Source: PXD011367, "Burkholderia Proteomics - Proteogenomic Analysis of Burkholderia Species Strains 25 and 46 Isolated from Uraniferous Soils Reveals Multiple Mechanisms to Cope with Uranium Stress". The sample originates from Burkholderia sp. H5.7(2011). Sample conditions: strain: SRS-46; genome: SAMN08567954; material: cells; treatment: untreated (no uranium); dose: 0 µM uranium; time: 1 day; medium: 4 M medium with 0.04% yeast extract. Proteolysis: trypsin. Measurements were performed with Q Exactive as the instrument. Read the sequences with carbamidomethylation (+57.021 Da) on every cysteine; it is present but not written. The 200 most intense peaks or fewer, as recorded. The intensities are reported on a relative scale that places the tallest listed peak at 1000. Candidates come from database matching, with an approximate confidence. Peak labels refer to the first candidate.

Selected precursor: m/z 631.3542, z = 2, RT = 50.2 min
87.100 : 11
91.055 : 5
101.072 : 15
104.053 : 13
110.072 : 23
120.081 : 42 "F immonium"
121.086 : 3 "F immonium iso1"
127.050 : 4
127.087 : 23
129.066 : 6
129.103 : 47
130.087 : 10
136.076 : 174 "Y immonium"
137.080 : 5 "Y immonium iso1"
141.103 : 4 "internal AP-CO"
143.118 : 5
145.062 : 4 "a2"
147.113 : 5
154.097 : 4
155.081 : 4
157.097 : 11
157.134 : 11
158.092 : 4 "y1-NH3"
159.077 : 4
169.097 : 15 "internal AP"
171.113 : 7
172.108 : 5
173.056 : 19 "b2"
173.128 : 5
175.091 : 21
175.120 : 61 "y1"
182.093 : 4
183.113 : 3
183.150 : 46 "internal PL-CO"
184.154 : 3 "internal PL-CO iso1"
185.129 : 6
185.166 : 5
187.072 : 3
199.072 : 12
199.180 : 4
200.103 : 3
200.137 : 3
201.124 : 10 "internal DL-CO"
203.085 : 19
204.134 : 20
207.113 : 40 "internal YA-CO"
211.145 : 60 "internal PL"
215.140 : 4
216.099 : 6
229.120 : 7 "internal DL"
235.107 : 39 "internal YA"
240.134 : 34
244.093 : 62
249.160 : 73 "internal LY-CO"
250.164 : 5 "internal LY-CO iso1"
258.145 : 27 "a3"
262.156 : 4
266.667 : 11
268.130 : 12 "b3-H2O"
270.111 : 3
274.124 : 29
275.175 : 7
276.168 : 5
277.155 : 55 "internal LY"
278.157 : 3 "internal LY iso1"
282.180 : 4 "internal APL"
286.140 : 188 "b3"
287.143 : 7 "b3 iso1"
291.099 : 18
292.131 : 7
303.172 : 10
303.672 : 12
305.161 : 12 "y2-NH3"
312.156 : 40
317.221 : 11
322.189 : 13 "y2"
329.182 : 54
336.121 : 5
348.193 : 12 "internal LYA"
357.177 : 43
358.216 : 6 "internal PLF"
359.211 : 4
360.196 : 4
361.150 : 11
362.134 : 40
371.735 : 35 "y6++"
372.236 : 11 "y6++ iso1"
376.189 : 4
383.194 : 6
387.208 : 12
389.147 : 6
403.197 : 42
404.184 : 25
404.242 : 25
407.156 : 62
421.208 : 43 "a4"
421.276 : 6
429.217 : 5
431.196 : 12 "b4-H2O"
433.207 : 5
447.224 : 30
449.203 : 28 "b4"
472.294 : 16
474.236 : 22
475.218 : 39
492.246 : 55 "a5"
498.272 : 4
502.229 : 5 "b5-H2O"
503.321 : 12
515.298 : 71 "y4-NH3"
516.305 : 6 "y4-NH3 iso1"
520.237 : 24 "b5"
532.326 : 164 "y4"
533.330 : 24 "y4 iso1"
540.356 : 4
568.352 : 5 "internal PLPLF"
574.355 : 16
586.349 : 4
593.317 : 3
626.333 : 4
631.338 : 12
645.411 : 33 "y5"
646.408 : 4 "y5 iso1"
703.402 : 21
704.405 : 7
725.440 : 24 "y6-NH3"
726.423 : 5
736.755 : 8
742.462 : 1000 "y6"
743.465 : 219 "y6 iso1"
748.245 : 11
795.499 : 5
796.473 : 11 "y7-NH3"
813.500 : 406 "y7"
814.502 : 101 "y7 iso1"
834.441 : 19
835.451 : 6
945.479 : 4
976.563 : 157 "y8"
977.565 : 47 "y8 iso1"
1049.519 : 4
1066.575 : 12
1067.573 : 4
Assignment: GDLYAPLPLFR
Match confidence: 0.99
Elemental formula: C61H92N14O15
Calculated monoisotopic mass: 1260.6867 Da
Precursor neutral mass: 1260.694 Da
Likely also present: AMALLGVADSQMEAVSLGK (3+), giving y1 (147.11); b2 (203.09); y2 (204.13); b3 (274.12); y3 (317.22); b4 (387.21); y5 (503.32); y6 (574.36); y7 (703.40); y8 (834.44)